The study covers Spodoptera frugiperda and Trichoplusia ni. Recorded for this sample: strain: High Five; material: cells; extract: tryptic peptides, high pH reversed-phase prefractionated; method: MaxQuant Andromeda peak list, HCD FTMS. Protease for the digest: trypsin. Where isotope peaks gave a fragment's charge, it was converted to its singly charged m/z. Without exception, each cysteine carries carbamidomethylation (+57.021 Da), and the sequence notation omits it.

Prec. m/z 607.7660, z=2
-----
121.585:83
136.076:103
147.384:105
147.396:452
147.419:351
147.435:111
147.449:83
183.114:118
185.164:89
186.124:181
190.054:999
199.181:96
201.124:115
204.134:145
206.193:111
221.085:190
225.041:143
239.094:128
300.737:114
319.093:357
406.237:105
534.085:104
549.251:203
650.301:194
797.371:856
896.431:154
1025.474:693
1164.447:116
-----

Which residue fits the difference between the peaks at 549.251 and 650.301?
gap=101.050; residue=threonine (T); residue mass=101.048

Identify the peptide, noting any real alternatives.
1. (ac)-M(ox)EVFTTEDGK, probability 99%

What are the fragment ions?
  204.134 y2
  549.251 y5
  650.301 y6
  797.371 y7
  896.431 y8
  1025.474 y9
  190.054 b1
  319.093 b2
  186.124 y2-H2O

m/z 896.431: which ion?
m/z 896.431 is assigned as y8, that is, the last 8 residues (VFTTEDGK), charge 1+.